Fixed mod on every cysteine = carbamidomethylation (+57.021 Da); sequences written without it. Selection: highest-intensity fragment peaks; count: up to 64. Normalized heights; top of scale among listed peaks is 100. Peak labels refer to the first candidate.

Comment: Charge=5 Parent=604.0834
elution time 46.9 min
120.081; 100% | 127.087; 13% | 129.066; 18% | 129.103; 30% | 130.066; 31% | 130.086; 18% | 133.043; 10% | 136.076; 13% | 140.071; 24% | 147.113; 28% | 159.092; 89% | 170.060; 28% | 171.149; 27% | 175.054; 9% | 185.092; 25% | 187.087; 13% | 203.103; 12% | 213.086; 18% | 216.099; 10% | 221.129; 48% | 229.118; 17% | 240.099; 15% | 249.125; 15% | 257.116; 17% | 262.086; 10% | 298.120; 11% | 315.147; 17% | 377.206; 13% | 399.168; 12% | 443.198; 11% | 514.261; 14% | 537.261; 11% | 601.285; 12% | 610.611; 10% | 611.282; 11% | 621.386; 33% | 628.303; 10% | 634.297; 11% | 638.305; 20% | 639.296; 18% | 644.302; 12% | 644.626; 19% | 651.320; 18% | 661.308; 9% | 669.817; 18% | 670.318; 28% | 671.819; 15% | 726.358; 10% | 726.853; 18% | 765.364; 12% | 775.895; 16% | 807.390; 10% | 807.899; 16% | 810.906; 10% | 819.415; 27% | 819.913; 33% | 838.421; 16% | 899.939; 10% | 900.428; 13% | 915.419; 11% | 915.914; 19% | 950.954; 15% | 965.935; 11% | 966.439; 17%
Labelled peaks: 147.11 is y1 | 377.21 is y3 | 514.26 is y4 | 651.32 is y5 | 765.36 is y6 | 601.29 is y10++ | 669.82 is y11++ | 726.36 is y12++ | 775.90 is y13++ | 819.42 is y14++ | 257.12 is b2 | 443.20 is b3 | 129.10 is y1-H2O | 130.09 is y1-NH3 | 130.07 is y2-NH3++ | 249.13 is y4-NH3++ | 634.30 is y5-NH3 | 661.31 is y11-NH3++ | 810.91 is y14-NH3++ | 229.12 is a2 | 216.10 is internal NT | 262.09 is internal TC | 315.15 is internal WQ | 120.08 is immonium F | 133.04 is immonium C(cam) | 159.09 is immonium W | 670.32 is y11++ isotope | 819.91 is y14++ isotope
Possible peptides: {"[Delta:H(2)C(2)]-ETWQQGNTFTCSVLHEGLHNHHTEK": "low"}
Precursor neutral mass: 3015.381 Da

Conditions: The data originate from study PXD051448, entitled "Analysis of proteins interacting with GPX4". Species: Homo sapiens. Recorded for this sample: strain: HEK293T; material: cell lysate; genotype: empty vector; extract: anti-Flag immunoprecipitation. The peptides come from proteins digested with trypsin. Mass spectrometer LTQ Orbitrap, fragmentation HCD.